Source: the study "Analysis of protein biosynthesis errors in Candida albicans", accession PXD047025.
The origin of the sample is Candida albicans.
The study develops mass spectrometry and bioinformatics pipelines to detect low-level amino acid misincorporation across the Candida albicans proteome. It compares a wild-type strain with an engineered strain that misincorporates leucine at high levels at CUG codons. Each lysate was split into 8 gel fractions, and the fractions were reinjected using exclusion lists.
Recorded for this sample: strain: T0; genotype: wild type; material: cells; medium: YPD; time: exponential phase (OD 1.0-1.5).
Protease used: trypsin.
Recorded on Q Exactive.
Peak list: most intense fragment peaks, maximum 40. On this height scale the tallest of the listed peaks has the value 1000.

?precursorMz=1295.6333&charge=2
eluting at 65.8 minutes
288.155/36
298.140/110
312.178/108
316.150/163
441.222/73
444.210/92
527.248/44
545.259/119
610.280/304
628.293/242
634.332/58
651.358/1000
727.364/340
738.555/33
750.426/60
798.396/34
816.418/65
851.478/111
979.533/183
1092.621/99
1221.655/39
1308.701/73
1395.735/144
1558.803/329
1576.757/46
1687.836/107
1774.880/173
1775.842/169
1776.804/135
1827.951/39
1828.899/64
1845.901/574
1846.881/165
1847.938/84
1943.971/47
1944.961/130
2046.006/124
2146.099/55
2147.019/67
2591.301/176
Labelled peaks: 312.178 = y2, 441.222 = y3, 651.358 = y5, 750.426 = y6, 851.478 = y7, 979.533 = y8, 1092.621 = y9, 1221.655 = y10, 1308.701 = y11, 1395.735 = y12, 1558.803 = y13, 1687.836 = y14, 1774.880 = y15, 1845.901 = y16, 1944.961 = y17, 2046.006 = y18, 2147.019 = y19, 316.150 = b3, 444.210 = b4, 545.259 = b5, 816.418 = b8, 634.332 = y5-NH3, 1828.899 = y16-NH3, 298.140 = b3-H2O, 527.248 = b5-H2O, 628.293 = b6-H2O, 727.364 = b7-H2O, 798.396 = b8-H2O, 288.155 = a3
Rank 1: [Acetyl]-SSVQTTVASEYSSEIQTVPIEHR
Assignment confidence: 0.99
Chemical formula: C110H176N30O42
Calculated monoisotopic mass: 2589.2558 Da
Precursor mass error: -1.5 ppm
Explained intensity: 79%
Organism: Candida albicans
Observed mass: 2589.252 Da